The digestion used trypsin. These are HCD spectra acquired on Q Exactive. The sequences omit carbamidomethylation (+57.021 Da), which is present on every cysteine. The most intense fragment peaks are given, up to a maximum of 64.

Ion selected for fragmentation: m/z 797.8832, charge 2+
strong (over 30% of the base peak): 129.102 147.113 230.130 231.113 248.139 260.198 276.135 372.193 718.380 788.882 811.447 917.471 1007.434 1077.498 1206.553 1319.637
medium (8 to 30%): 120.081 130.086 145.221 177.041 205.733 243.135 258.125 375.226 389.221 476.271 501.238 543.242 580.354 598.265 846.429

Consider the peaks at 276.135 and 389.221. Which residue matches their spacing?
The residue mass of leucine or isoleucine (L/I) is 113.084, which matches the gap of 113.086.

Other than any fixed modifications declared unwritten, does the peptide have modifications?
No modification to report.

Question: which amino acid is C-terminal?
K = lysine.

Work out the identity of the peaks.
y1 +K: 147.113
y2 +L: 260.198
y3 +D: 375.226
y4 +T: 476.271
y6 +NQ: 718.380
y7 +Q: 846.429
y8 +A: 917.471
y9 +C: 1077.498
y10 +E: 1206.553
y11 +L: 1319.637
b2 +QF: 276.135
b3 +L: 389.221
y1-H2O: 129.102
y1-NH3: 130.086
b2-H2O: 258.125
b3-NH3: 372.193
b4-NH3: 501.238
a2: 248.139
prec-H2O^2+: 788.882
internal-LE: 243.135
F immonium: 120.081

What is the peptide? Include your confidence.
QFLECAQNQTDLK
ID confidence: 0.99

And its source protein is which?
Coiled-coil-helix-coiled-coil-helix domain containing 2 (CHCHD2, A0A8V1AJS4, Gallus gallus), residues 117 to 129; the same sequence is also encoded elsewhere (other genes: 2).